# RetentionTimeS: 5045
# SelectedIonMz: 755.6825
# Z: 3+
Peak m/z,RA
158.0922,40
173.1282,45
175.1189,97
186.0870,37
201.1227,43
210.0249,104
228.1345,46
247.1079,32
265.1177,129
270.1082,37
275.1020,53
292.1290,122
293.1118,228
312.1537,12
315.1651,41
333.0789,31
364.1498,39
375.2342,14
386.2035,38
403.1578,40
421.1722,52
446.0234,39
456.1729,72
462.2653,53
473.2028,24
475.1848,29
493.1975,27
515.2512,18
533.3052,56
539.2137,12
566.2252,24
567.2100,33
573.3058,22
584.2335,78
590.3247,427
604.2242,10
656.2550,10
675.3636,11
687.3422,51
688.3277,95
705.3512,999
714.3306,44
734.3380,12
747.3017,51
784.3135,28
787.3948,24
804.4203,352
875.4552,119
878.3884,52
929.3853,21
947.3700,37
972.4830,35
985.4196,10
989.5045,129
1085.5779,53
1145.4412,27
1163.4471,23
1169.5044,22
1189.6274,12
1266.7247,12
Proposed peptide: YEYQYEAESLNAVN(deam)GASSLR (0.99)
PTMs: deamidation on N14; Bonds covered: 16 of 19; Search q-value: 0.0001; Residues whose order the peaks leave open: Y1-E2, E6-A7, S18-L19
Identified fragments: [(158.0922, "y_1-NH3"), (173.1282, "internal SL-CO"), (175.1189, "y_1"), (186.0870, "internal NA"), (201.1227, "internal SL"), (228.1345, "internal LN"), (265.1177, "a_2"), (275.1020, "b_2-H2O"), (292.1290, "internal YQ"), (293.1118, "b_2"), (315.1651, "internal SLN"), (364.1498, "internal YEA"), (375.2342, "y_3"), (386.2035, "internal SLNA"), (403.1578, "internal EYQ-H2O"), (421.1722, "internal EYQ"), (456.1729, "b_3"), (462.2653, "y_4"), (533.3052, "y_5"), (566.2252, "b_4-H2O"), (567.2100, "b_4-NH3"), (573.3058, "y_6-NH3"), (584.2335, "b_4"), (590.3247, "y_6"), (687.3422, "y_7-H2O"), (688.3277, "y_7-NH3"), (705.3512, "y_7"), (747.3017, "b_5"), (787.3948, "y_8-NH3"), (804.4203, "y_8"), (875.4552, "y_9"), (947.3700, "b_7"), (972.4830, "y_10-NH3"), (989.5045, "y_10"), (1145.4412, "b_9-H2O"), (1163.4471, "b_9"), (1189.6274, "y_12")]

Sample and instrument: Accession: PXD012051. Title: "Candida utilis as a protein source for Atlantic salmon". The sample was obtained from Salmo salar. Conditions of this sample: material: blood plasma. The proteins had been digested by trypsin. The instrument in this experiment was Q Exactive.